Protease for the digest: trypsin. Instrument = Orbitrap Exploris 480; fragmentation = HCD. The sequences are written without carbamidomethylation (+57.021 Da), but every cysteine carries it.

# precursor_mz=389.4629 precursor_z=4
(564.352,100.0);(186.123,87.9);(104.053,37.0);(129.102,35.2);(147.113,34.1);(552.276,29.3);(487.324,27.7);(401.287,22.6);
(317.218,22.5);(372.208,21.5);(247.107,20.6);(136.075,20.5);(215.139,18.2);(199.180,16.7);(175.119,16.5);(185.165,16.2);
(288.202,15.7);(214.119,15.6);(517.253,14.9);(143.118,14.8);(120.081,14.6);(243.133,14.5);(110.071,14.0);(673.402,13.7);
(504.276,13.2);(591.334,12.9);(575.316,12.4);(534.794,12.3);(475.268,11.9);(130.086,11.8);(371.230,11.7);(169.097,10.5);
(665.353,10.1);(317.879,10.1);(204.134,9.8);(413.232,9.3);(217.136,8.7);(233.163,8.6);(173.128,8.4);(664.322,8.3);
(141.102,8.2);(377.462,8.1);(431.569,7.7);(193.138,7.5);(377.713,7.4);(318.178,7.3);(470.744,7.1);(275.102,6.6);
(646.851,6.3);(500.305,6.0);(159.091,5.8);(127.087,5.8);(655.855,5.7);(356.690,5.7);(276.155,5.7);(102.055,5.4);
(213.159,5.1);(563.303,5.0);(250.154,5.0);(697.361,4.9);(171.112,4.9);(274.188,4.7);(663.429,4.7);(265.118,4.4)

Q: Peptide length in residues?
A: 14 residues.

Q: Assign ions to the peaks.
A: 147.11 y1+ +K; 204.13 y2+ +G; 318.18 y3+ +N; 504.28 y5+ +SV; 575.32 y6+ +A; 356.69 y7++ +H; 413.23 y8++ +L; 470.74 y9++ +D; 534.79 y10++ +K; 591.33 y11++ +I; 655.86 y12++ +E; 475.27 y13+++ +L; 129.10 y1-H2O+; 130.09 y1-NH3+; 186.12 y2-H2O+; 646.85 y12-H2O++; 217.14 a2+; 371.23 int. EIK; 102.06 imm. E; 104.05 imm. M; 110.07 imm. H

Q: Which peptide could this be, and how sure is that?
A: MLEIKDLHASVNGK
Confidence in the match: very strong

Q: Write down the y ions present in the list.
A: y1, y2, y3, y5, y6, y7, y8, y9, y10, y11, y12 and y13.

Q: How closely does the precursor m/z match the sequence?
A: Calc. m/z 389.4632, error -0.7 ppm.